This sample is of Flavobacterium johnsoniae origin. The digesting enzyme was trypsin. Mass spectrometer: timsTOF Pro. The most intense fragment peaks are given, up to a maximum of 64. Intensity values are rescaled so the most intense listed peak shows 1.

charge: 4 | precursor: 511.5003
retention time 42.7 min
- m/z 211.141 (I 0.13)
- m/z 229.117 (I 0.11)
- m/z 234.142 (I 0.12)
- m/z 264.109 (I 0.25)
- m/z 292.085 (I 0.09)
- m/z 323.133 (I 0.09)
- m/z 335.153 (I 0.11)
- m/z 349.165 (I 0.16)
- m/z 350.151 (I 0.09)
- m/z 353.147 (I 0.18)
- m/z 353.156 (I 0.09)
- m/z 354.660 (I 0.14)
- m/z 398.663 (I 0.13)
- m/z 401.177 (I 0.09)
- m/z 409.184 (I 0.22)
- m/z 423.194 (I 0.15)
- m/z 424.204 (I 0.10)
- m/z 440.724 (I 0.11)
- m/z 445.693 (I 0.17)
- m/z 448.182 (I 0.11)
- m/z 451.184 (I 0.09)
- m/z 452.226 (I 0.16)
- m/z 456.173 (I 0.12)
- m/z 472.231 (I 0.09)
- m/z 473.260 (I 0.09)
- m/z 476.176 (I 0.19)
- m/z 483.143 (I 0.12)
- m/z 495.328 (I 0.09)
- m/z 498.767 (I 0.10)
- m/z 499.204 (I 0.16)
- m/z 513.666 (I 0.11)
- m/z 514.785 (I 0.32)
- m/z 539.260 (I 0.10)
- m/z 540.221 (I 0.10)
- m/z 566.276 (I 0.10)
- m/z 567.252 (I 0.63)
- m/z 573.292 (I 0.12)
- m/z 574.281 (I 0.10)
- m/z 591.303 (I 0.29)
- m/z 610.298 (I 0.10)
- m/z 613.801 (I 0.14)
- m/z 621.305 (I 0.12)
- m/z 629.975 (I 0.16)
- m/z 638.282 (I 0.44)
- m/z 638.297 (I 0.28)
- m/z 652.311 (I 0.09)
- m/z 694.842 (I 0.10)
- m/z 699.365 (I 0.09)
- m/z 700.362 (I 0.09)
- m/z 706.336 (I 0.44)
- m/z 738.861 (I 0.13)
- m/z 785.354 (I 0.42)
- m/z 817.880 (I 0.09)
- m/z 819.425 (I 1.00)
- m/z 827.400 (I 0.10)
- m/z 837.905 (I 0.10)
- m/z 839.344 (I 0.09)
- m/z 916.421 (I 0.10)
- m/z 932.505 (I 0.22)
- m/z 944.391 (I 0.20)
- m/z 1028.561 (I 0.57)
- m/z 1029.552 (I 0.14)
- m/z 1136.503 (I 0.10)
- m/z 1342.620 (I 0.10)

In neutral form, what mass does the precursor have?
2041.972 Da, obtained as 4 × (m/z − 1.00728).

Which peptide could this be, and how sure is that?
#1 ASGHVDAFNDPLIDNKDSK | 0.99

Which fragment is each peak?
211.141 [internal-PL], 229.117 [internal-ID], 234.142 [y(2)], 349.165 [y(3)], 353.156 [b(4)], 409.184 [internal-GHVD], 423.194 [internal-HVDA], 448.182 [internal-DAFN], 452.226 [b(5)], 499.204 [b(10)-17^2+], 567.252 [b(6)], 573.292 [y(5)-18], 574.281 [y(5)-17], 591.303 [y(5)], 621.305 [y(11)-17^2+], 638.282 [b(7)], 694.842 [y(12)-17^2+], 706.336 [y(6)], 738.861 [y(13)^2+], 785.354 [b(8)], 819.425 [y(7)], 932.505 [y(8)], 1029.552 [y(9)]

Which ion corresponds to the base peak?
m/z 819.425: y(7), the last 7 residues (IDNKDSK), charge 1+.